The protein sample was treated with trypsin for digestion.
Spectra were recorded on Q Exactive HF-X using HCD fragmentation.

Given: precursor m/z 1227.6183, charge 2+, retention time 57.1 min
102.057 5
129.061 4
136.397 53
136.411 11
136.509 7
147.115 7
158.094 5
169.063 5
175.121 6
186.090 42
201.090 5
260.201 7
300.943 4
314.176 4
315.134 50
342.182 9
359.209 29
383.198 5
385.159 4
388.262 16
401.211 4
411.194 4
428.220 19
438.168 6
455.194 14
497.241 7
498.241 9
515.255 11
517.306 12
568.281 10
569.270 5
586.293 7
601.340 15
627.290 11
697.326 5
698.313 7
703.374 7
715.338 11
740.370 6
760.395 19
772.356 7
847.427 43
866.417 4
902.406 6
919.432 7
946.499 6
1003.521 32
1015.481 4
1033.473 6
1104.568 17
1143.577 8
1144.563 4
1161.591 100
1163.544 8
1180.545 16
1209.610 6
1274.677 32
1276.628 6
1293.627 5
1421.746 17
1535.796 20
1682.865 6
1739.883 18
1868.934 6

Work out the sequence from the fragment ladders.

Precursor neutral mass is 2453.222 Da (m/z 1227.6183, charge state 2+).

y series read C-terminus first; origin at water plus a proton (19.018):
y1 147.115: +128.097 = K
y2 260.201: +113.086 = L/I
y ion 388.262: +128.061 = a gap that could be Q, or A + G
y ion 517.306: +129.044 = E
y ion 703.374: +186.068 = a gap that could be W, or A + D, or E + G
y ion 760.395: +57.021 = G
y ion 847.427: +87.032 = S
y ion 946.499: +99.072 = V
y ion 1003.521: +57.022 = G
y ion 1104.568: +101.047 = T
y ion 1161.591: +57.023 = G
y ion 1274.677: +113.086 = L/I
y ion 1421.746: +147.069 = F
y ion 1535.796: +114.050 = N
y ion 1682.865: +147.069 = F
y ion 1739.883: +57.018 = G
y ion 1868.934: +129.051 = E
From the last y ion to the intact peptide (MH+): 585.30 = residues left unassigned

b series, read from the N-terminus, beginning at a proton (1.007):
b2 186.090: +185.083 = a gap that could be A + N, or G + Q
b3 315.134: +129.044 = E
b4 428.220: +113.086 = L/I
b5 515.255: +87.035 = S
b6 586.293: +71.038 = A
b7 715.338: +129.045 = E
b8 772.356: +57.018 = G
b9 919.432: +147.076 = F
b10 1033.473: +114.041 = N
b11 1180.545: +147.072 = F
b12 1293.627: +113.082 = L/I

Putting the steps together: [185.083]ELSAEGFNFLGTGVSG[186.068]E[128.061]LK. This is not a full sequence. Mass does not tell L from I, so L stands for either.

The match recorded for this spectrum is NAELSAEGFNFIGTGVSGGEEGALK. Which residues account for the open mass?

NA weighs 185.080, for the gap of 185.083.
GE weighs 186.064, for the gap of 186.068.
GA weighs 128.059, for the gap of 128.061.
Total: 2453.171 Da calculated, 2453.222 Da from the precursor.

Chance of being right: 0.90
Ion assignments: 102.057 is imm E, 147.115 is y1, 158.094 is a2, 169.063 is b2-NH3, 186.090 is b2, 201.090 is int. AE, 260.201 is y2, 314.176 is int. AEL, 315.134 is b3, 388.262 is y4, 401.211 is int. AELS, 411.194 is b4-NH3, 428.220 is b4, 497.241 is b5-H2O, 515.255 is b5, 517.306 is y5, 568.281 is b6-H2O, 569.270 is b6-NH3, 586.293 is b6, 697.326 is b7-H2O, 698.313 is b7-NH3, 703.374 is y7, 715.338 is b7, 760.395 is y8, 772.356 is b8, 847.427 is y9, 902.406 is b9-NH3, 919.432 is b9, 946.499 is y10, 1003.521 is y11, 1033.473 is b10, 1104.568 is y12, 1143.577 is y13-H2O, 1144.563 is y13-NH3, 1161.591 is y13, 1180.545 is b11, 1274.677 is y14, 1293.627 is b12, 1421.746 is y15, 1535.796 is y16, 1682.865 is y17, 1739.883 is y18, 1868.934 is y19